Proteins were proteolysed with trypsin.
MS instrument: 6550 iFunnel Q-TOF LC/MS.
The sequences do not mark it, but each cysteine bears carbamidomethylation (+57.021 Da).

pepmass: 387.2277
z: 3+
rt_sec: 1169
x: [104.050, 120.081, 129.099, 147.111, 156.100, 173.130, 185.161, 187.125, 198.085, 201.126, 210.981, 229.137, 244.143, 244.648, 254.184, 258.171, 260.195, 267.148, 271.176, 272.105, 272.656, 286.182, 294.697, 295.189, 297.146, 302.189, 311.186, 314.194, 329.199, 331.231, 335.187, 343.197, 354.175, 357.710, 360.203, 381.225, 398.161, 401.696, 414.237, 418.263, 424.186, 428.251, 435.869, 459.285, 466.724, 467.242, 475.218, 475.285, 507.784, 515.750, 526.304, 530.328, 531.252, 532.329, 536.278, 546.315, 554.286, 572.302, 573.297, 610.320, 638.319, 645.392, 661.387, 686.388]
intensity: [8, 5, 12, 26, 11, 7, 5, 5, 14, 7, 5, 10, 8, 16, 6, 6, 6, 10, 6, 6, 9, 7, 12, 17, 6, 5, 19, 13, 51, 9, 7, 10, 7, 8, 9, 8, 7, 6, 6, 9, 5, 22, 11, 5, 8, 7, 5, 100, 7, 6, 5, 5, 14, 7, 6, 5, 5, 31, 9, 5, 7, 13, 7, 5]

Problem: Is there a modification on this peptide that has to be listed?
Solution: No reportable modification.

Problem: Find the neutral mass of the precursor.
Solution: 1158.661 Da; that is (m/z − 1.00728) times 3.

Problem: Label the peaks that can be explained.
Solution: 147.111 -> y1, 201.126 -> y4-NH3^2, 260.195 -> y2, 314.194 -> y7-H2O^2, 331.231 -> y3, 343.197 -> b7^2, 357.710 -> y8-H2O^2, 381.225 -> precursor-H2O^3, 418.263 -> y4, 428.251 -> b4, 475.285 -> y5, 554.286 -> b6-H2O, 572.302 -> b6, 645.392 -> y7

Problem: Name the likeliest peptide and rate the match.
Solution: GKELSGLGSALK - high, 99%

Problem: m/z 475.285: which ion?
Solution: The annotation at m/z 475.285 is y5, which stands for the last 5 residues (GSALK), charge 1+.

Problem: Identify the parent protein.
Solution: Very long-chain specific acyl-CoA dehydrogenase, mitochondrial (ACADVL, P49748), residues 481 to 492.